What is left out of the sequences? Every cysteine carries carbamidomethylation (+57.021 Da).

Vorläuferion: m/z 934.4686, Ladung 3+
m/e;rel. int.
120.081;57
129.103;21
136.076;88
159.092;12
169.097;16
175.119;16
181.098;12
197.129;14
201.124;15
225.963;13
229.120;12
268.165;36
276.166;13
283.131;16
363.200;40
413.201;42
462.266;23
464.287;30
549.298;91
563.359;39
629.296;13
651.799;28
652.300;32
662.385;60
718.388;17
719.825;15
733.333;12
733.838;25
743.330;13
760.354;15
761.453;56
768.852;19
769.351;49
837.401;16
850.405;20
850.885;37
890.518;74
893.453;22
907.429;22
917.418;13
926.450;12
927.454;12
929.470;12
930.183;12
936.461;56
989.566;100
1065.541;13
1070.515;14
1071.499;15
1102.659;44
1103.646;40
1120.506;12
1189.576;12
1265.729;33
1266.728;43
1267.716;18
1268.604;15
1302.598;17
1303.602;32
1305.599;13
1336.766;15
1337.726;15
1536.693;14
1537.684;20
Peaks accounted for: 120.081 (imm. F), 136.076 (imm. Y), 175.119 (y1+), 201.124 (int. TV), 229.120 (int. VE), 276.166 (y2+), 363.200 (y3+), 413.201 (int. PTVD), 462.266 (y4+), 549.298 (y5+), 651.799 (b11++), 652.300 (b11++ M+1), 662.385 (y6+), 733.333 (b12++), 743.330 (b6+), 761.453 (y7+), 768.852 (b13++), 989.566 (y9+), 1070.515 (b18++), 1102.659 (y10+), 1302.598 (b11+), 1336.766 (y12+), 1536.693 (b13+), 1537.684 (b13+ M+1)
Top candidate: VQHACFFPTVDYAYIVEVLSVSTR
P(correct): 99%
Competing matches: n/a
Mods: only the fixed ones; Calculated monoisotopic mass: 2800.3894 Da; Mass error: -2.0 ppm; Matched intensity: 48%; Cleavages seen: 13 of 23; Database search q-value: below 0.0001; Residues whose order the peaks leave open: V1-F6, F7-D11, V16-E17

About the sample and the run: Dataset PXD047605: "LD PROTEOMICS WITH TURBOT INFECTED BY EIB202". The analysed material came from Scophthalmus maximus. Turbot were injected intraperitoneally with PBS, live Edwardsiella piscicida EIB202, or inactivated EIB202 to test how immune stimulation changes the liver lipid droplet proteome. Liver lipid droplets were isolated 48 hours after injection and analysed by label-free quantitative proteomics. The sample: material: liver lipid droplets; time: 48 hours post-injection; treatment: PBS injection (control). Enzyme: trypsin. The fragmentation method was HCD, and the measurements were made on Q Exactive HF.